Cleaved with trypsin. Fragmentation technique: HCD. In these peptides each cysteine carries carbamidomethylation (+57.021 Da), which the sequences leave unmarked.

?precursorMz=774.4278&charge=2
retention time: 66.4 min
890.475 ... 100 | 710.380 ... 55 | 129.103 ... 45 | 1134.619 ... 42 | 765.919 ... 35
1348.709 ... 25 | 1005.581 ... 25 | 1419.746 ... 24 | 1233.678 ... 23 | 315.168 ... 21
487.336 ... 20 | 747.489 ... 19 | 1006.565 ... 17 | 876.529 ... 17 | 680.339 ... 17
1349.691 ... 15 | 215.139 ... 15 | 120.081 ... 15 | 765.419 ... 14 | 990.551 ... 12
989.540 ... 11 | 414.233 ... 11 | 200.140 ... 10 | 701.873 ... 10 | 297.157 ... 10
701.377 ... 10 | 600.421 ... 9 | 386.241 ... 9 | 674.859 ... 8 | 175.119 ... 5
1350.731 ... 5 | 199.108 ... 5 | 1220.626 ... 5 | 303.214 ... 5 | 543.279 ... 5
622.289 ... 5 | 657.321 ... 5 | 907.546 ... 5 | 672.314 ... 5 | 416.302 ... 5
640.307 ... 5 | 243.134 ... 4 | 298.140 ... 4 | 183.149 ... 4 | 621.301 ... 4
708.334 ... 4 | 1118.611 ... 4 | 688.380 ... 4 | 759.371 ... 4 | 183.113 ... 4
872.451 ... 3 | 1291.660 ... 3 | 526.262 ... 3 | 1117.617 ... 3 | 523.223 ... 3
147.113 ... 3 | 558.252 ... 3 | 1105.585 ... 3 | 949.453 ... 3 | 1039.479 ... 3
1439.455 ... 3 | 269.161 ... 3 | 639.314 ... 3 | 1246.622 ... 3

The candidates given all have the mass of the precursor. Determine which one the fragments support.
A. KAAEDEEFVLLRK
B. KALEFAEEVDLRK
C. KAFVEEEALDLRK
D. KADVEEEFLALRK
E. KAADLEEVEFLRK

KADVEEEFLALRK, listed as D. Matches among the b and y ions: 9 for A, 9 for B, 9 for C, 20 for D and 9 for E.

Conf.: almost certain, 99%
Matched peaks: 120.08 [F immonium] | 129.10 [y1-H2O] | 147.11 [y1] | 183.11 [b2-NH3] | 200.14 [b2] | 297.16 [b3-H2O] | 298.14 [b3-NH3] | 303.21 [y2] | 315.17 [b3] | 386.24 [a4] | 414.23 [b4] | 416.30 [y3] | 487.34 [y4] | 543.28 [b5] | 600.42 [y5] | 672.31 [b6] | 674.86 [y11 2+] | 701.38 [b12 2+] | 701.87 [y12-NH3 2+] | 710.38 [y12 2+] | 747.49 [y6] | 765.42 [parent-H2O 2+] | 765.92 [parent-NH3 2+] | 876.53 [y7] | 1005.58 [y8] | 1134.62 [y9] | 1233.68 [y10] | 1348.71 [y11] | 1419.75 [y12]